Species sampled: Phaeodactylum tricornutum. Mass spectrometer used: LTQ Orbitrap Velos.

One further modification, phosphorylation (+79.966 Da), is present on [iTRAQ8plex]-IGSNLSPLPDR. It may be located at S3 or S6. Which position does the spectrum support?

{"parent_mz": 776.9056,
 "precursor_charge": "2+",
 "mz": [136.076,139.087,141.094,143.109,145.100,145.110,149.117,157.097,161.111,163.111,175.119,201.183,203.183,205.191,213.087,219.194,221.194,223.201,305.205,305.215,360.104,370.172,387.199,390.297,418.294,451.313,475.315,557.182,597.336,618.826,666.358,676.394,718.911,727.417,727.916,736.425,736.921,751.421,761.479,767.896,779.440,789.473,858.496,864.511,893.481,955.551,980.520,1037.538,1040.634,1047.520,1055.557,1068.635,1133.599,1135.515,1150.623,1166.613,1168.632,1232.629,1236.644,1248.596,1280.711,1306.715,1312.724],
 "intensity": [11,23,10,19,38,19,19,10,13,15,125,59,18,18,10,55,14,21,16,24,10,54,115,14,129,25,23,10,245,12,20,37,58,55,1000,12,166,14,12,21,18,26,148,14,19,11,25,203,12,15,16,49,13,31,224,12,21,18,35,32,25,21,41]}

The signal assigned to b4 at 676.394 and b5 at 789.473 is compatible with S6 and not with S3. The site is S6, that is, [iTRAQ8plex]-IGSNLS[Phospho]PLPDR.

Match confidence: very high, 99%
Marked peaks: y1 +R 175.12, y3 +PD 387.20, y5 +PL 597.34, y10 1135.52, b1 +[iTRAQ8plex]-I 418.29, b2 +G 475.32, b4 +SN 676.39, b5 +L 789.47, b8 +S[Phospho]PL 1166.61, y3-17 370.17, y6-98 666.36, y7-98 779.44, y8-98 893.48, y9-98 980.52, y10-98 1037.54, b6-98 858.50, b7-98 955.55, b8-98 1068.64, b10-98 1280.71, a5 761.48, prec-98^2 727.92, prec-18^2 767.90, internal-PD 213.09, cleaved tag 305.22